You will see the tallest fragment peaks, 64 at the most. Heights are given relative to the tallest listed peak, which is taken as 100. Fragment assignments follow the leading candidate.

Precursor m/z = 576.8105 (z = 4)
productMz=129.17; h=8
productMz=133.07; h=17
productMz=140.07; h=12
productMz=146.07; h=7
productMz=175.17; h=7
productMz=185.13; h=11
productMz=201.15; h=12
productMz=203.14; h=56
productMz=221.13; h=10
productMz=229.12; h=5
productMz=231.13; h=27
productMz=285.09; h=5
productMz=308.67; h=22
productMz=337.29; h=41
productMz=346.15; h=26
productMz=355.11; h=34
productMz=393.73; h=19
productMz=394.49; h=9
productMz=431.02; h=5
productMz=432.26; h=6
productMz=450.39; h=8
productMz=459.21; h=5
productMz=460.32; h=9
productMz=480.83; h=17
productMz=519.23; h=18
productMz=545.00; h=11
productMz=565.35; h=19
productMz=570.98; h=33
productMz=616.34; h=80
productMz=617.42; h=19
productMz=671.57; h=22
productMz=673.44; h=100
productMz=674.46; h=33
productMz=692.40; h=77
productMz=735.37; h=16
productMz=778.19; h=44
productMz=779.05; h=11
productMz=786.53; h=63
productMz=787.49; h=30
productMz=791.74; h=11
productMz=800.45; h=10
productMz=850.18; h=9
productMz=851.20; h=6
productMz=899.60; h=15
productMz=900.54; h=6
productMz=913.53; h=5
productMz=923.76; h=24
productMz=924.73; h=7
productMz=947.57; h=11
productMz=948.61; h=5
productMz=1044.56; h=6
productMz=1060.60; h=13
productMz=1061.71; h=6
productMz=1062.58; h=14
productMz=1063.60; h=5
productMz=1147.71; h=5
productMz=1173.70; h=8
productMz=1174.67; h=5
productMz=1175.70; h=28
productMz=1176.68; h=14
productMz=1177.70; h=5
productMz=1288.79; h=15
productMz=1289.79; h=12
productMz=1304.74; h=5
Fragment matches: 175.17 is y1 | 203.14 is a2 | 231.13 is b2 | 308.67 is y5++ | 337.29 is y6++ | 346.15 is b3 | 393.73 is y7++ | 432.26 is y3 | 450.39 is y8++ | 459.21 is b4 | 519.23 is y4 | 616.34 is y5 | 617.42 is y5 13C | 673.44 is y6 | 674.46 is y6 13C | 692.40 is y18+++ | 735.37 is b6 | 786.53 is y7 | 787.49 is y7 13C | 850.18 is y15++ | 899.60 is y8 | 900.54 is y8 13C | 923.76 is y16++
Likeliest peptide: TEDLFENRLSSLIIGPSKER
Confidence: very strong
Modified residues: none; Calculated monoisotopic mass: 2303.2121 Da; Error: +0.3 ppm; Protein: La-related protein 4B (LARP4B, Q92615); Species: Homo sapiens; Neutral mass: 2303.213 Da

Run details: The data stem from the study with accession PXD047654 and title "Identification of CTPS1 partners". Origin (species): Homo sapiens. GFP-Trap agarose pull-down from NP-40 lysates, on-bead trypsin/LysC digestion, C18 StageTip desalting; nanoLC C18 (50 cm) 100 min gradient, Orbitrap Fusion, HCD with ion trap MS2, Sequest HT search. Experimental condition: strain: HEK293T; material: cells; extract: GFP-Trap immunoprecipitate, on-bead tryptic digest. Digestion protease: trypsin. The fragmentation method was HCD, and the measurements were made on Orbitrap Fusion. Expect fragment mass errors of up to 0.5 m/z.